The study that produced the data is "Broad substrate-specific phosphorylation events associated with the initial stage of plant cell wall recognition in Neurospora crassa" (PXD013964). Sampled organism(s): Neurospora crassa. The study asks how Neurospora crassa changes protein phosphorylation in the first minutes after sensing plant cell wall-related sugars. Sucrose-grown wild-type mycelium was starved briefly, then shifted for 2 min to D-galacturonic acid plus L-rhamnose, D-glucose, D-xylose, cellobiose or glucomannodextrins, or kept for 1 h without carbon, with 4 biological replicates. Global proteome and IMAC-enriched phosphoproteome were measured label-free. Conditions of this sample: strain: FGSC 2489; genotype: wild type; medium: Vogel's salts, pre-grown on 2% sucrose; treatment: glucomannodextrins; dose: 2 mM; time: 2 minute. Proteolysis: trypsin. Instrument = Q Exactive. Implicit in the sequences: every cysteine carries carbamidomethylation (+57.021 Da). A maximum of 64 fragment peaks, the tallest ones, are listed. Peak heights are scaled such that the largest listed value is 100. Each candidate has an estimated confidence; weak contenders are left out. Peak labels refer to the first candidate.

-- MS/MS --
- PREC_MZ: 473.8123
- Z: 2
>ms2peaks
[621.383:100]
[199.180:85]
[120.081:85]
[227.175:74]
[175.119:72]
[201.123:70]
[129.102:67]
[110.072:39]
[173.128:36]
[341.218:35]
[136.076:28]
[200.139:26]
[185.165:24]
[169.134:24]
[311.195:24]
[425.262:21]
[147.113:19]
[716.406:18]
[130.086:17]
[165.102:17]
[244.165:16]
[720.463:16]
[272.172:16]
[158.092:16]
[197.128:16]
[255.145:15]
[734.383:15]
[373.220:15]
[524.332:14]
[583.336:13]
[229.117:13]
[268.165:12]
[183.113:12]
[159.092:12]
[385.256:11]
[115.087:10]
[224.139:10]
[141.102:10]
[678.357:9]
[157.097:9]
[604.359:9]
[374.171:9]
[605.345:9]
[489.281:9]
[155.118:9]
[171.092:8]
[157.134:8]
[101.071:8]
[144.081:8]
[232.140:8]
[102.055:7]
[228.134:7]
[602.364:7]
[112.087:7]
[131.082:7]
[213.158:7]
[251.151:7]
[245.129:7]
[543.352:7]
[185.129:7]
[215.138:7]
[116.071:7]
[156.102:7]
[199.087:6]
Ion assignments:
mz,ion
175.12,y1
425.26,y3
524.33,y4
621.38,y5
311.20,y5 2+
227.18,b2
158.09,y1-NH3
604.36,y5-NH3
199.18,a2
110.07,H immonium
112.09,R-NH3 immonium
Plausible peptides:
- LLVPVLHR (0.99)
PTMs: none | Formula: C45H79N13O9 | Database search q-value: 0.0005 | Source protein: ubiquitinyl hydrolase 1 (NCU00480, Q7RWU7) | Measured neutral mass: 945.610 Da | Stretches of unproven order: L6-H7